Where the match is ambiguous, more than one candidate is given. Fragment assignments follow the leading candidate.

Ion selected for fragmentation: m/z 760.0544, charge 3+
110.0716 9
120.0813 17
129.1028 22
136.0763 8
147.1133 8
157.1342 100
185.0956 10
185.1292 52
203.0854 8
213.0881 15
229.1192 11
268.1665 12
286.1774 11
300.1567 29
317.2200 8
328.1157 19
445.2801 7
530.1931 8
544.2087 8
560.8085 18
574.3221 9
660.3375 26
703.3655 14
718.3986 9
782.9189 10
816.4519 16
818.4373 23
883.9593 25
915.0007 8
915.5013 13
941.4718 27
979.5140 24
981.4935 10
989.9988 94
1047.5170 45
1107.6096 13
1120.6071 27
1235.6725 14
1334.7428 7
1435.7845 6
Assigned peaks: y1+ = 147.1133, y3+ = 317.2200, y4+ = 445.2801, y5+ = 574.3221, y6+ = 703.3655, y7+ = 816.4519, y8+ = 979.5140, y9+ = 1107.6096, y10+ = 1235.6725, y11+ = 1334.7428, y12+ = 1435.7845, y12++ = 718.3986, y13++ = 782.9189, y14++ = 818.4373, y15++ = 883.9593, y16++ = 941.4718, y17++ = 989.9988, y17+++ = 660.3375, y18++ = 1047.5170, b2+ = 185.1292, b3+ = 300.1567, y1-H2O+ = 129.1028, y17-NH3++ = 981.4935, a2+ = 157.1342, int(MA) = 203.0854, int(DP) = 213.0881, int(LD) = 229.1192, int(DPD) = 328.1157, int(PDMAE) = 544.2087, Imm-Y = 136.0763
Proposed peptide: ALDPDMAETVQKYLEEQGIK
ID confidence: very strong
Modifications: none
Calculated mass: 2277.1199 Da
Precursor error: +9.4 ppm
Share of listed intensity explained: 83%
Backbone bonds with an ion: 17 of 19
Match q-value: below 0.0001
Protein: NAD(P)H: rubredoxin oxidoreductase (NPOR) (MMP1259, Q6LXT8)
Protein positions: 184-203
Taxon: Methanococcus maripaludis
Order not shown by the fragments: A1-L2, G18-I19

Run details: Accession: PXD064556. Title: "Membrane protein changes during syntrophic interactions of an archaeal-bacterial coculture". The study covers Nitratidesulfovibrio vulgaris str. Hildenborough and Methanococcus maripaludis S2. Experimental condition: material: whole cells; medium: CCMA medium, anaerobic, 37 °C; time: stationary phase. The protease used was trypsin. Fragmentation: HCD; instrument: Orbitrap Exploris 480.